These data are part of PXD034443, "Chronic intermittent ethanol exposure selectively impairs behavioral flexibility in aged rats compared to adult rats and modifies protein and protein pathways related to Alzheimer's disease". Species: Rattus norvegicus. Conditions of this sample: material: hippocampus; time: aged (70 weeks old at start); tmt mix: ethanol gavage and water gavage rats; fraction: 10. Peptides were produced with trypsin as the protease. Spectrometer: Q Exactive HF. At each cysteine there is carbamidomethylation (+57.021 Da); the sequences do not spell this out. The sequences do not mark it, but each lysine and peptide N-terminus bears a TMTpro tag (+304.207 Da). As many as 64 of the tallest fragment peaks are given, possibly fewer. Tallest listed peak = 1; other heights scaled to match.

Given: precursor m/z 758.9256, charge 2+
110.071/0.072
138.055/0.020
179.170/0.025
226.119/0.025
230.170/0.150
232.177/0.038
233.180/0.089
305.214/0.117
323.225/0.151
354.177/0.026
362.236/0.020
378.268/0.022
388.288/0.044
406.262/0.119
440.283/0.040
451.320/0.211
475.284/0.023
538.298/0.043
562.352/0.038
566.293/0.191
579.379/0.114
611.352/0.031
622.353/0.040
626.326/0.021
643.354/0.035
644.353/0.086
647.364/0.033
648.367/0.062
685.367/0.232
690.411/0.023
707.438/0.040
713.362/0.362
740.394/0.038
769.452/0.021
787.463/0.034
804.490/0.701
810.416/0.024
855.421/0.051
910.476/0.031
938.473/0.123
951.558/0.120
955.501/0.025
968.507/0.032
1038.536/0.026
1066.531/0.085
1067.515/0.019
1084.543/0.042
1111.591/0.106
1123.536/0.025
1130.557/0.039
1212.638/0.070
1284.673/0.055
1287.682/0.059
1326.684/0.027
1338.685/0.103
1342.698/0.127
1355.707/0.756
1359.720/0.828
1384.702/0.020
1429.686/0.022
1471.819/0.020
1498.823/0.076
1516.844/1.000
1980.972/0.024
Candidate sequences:
1. TCFPQQK (prob. 99%)
Explained intensity: 52% | Bond coverage: 6 of 6 | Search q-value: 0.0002
Ion assignments: y1 451.320, y2 579.379, y3 707.438, y4 804.490, y5 951.558, y6 1111.591, b1 406.262, b2 566.293, b3 713.362, b4 810.416, b5 938.473, b6 1066.531, y2-NH3 562.352, y3-NH3 690.411, y4-NH3 787.463, a1 378.268, a2 538.298, a3 685.367, a5 910.476, a6 1038.536, precursor 1516.844, int(PQQ) 354.177, whole tag 305.214